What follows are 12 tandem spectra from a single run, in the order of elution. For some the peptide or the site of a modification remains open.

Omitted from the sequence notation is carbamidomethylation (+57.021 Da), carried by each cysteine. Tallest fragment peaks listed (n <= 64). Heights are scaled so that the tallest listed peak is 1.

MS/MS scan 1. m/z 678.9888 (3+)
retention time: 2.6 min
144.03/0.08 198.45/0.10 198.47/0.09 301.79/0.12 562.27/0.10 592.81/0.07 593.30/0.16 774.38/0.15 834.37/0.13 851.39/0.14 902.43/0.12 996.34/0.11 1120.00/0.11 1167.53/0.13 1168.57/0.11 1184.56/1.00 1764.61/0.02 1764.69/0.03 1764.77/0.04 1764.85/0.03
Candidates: unknown

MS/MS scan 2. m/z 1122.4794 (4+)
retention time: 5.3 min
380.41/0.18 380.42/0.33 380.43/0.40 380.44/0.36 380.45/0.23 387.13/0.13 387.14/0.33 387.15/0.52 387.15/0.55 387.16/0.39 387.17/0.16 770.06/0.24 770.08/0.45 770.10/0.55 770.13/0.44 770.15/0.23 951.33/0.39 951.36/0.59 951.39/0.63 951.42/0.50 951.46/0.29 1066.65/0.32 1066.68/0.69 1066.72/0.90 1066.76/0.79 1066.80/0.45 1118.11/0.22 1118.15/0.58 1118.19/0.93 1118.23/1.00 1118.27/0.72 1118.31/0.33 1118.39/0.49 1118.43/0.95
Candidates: unknown

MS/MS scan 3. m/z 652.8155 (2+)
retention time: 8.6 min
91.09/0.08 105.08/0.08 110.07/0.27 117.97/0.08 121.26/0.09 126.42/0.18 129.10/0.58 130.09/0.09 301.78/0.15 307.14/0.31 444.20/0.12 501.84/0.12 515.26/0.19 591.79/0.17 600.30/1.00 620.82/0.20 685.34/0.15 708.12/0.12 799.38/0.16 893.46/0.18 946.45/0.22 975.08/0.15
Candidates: no reliable match

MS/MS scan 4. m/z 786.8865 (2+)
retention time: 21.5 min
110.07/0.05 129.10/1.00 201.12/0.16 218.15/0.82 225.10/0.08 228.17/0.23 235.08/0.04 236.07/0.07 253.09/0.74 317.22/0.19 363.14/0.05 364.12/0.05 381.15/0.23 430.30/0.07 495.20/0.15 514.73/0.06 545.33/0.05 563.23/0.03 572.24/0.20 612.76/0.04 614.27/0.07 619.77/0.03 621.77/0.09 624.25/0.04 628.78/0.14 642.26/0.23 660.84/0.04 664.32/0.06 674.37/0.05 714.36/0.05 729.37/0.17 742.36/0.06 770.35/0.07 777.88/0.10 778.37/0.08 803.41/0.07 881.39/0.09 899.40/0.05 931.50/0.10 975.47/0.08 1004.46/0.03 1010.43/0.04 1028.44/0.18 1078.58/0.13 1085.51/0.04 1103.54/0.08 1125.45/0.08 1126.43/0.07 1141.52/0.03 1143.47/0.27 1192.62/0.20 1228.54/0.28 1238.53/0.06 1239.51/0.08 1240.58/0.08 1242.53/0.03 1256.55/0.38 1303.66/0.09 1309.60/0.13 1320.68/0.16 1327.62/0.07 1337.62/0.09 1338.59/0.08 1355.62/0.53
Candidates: none found

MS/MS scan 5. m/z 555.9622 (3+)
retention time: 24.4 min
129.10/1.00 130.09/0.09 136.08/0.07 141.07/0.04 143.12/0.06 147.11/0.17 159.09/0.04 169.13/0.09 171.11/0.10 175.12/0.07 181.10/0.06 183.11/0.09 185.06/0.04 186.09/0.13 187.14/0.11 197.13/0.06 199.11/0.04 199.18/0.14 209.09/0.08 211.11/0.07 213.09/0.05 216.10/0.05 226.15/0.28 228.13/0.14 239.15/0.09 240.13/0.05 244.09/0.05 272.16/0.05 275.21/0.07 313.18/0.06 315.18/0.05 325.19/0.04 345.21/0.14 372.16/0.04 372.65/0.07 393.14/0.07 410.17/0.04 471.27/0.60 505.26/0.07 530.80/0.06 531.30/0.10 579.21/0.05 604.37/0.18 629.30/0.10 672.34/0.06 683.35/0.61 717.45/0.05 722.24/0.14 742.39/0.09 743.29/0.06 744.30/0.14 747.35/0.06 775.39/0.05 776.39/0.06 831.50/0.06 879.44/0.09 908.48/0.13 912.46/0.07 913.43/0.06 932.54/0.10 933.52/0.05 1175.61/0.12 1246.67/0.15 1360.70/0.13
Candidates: not identified

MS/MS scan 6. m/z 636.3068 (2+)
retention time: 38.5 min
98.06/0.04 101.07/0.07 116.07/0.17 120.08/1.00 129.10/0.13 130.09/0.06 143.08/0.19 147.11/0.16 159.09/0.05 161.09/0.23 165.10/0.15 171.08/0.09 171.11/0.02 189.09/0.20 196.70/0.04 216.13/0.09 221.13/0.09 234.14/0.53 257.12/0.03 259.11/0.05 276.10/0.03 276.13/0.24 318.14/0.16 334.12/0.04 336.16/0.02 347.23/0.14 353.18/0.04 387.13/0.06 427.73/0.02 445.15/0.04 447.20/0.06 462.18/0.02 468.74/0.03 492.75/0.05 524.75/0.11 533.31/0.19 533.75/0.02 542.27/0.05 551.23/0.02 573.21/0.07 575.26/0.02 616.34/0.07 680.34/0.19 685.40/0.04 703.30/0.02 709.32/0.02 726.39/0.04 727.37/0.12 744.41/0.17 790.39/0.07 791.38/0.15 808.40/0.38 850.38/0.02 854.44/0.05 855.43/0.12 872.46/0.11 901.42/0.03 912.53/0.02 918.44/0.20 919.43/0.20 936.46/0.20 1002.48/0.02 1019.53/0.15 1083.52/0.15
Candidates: no confident match

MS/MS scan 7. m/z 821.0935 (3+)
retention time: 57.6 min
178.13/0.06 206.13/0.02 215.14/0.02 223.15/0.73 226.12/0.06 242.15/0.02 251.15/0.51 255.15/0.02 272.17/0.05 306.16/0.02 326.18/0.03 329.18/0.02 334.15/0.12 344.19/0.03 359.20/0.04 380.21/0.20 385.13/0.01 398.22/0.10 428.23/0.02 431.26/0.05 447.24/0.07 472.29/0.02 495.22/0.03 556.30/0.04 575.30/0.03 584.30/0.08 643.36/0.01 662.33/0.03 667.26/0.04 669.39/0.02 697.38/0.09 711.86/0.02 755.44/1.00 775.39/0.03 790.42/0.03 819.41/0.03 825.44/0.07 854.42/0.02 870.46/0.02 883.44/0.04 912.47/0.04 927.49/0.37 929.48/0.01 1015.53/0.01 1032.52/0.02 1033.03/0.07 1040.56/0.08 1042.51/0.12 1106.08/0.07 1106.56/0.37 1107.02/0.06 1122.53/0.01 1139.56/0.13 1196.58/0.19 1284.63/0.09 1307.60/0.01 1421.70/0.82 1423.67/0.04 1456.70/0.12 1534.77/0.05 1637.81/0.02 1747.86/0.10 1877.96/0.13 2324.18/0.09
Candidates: no confident match

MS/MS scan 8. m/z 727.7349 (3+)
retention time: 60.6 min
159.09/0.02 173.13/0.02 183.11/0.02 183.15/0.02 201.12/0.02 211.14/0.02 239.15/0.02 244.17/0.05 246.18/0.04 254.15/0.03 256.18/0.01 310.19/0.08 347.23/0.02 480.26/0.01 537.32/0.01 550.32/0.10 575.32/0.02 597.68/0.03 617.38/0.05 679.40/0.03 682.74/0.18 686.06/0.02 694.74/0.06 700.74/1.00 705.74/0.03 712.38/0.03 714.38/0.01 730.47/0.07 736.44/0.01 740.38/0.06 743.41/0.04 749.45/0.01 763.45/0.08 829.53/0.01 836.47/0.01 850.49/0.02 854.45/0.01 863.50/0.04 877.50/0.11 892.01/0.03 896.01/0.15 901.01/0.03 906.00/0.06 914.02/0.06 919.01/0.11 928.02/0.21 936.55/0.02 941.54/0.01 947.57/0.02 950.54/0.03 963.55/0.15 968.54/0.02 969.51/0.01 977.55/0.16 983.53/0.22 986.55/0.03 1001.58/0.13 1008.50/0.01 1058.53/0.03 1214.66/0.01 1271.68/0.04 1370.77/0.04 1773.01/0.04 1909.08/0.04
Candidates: unknown

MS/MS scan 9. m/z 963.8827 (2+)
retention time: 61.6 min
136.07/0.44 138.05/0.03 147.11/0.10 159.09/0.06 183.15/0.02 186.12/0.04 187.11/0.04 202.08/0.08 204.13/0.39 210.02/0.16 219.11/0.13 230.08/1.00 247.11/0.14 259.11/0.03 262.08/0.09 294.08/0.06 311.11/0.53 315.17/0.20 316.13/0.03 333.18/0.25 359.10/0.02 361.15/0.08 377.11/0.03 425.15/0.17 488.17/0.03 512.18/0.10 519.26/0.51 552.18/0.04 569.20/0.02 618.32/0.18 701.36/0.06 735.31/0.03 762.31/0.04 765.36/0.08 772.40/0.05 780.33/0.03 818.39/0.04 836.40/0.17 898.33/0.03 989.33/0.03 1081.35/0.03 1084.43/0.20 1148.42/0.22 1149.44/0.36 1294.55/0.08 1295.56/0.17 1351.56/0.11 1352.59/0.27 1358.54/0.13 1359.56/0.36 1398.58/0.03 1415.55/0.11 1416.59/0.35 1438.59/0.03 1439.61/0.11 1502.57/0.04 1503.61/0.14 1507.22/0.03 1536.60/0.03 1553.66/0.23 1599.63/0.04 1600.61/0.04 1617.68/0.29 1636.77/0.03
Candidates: no reliable match

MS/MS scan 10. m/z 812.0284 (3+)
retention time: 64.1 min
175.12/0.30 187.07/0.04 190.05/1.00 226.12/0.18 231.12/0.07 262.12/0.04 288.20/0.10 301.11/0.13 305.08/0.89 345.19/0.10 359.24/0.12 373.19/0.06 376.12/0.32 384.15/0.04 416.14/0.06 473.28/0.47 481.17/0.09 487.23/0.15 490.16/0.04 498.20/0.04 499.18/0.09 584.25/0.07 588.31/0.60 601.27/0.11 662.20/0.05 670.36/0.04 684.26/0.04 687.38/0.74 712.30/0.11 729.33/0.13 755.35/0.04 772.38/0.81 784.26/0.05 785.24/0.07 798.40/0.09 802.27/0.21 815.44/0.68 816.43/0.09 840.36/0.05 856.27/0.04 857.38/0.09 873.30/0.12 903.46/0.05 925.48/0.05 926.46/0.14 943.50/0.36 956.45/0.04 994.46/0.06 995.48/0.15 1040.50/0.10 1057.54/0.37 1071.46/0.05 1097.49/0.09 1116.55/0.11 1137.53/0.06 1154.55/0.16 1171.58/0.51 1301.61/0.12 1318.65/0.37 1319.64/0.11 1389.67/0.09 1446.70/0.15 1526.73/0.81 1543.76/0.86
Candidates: not identified

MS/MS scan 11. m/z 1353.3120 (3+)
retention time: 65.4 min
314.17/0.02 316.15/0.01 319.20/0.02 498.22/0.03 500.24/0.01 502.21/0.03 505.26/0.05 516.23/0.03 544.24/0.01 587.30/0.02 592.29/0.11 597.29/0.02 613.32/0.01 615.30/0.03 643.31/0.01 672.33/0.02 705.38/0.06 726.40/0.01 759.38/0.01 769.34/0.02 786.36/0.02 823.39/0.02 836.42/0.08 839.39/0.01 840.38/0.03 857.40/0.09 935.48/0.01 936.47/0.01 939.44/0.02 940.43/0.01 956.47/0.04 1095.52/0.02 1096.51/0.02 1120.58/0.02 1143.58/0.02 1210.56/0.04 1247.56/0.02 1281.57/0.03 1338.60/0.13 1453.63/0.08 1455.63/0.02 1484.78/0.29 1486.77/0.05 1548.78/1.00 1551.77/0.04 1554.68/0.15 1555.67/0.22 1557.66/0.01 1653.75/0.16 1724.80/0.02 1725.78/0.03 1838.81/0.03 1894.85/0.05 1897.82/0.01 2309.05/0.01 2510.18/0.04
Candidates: no reliable match

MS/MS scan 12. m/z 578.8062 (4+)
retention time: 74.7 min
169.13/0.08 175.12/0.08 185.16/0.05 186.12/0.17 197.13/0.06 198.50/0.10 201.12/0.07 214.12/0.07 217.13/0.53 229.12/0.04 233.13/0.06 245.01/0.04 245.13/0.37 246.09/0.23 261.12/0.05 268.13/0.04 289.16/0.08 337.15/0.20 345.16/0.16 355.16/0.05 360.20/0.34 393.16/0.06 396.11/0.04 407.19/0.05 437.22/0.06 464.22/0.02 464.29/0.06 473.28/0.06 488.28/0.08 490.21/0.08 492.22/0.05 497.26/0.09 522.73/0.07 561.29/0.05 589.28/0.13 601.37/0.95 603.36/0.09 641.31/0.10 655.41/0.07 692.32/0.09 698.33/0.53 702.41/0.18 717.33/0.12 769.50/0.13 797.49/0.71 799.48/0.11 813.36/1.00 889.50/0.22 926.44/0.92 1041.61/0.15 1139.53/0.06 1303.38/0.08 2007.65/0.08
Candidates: no confident match

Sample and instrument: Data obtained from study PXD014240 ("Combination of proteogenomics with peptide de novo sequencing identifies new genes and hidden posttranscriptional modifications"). The sample originates from Sordaria macrospora. Recorded for this sample: strain: R19027 (wild type); genotype: wild type; genome: PRJNA391581; material: mycelium; time: 7 days; medium: BMM liquid medium; method: trypsin digestion, pH 8. The peptides result from digestion with trypsin.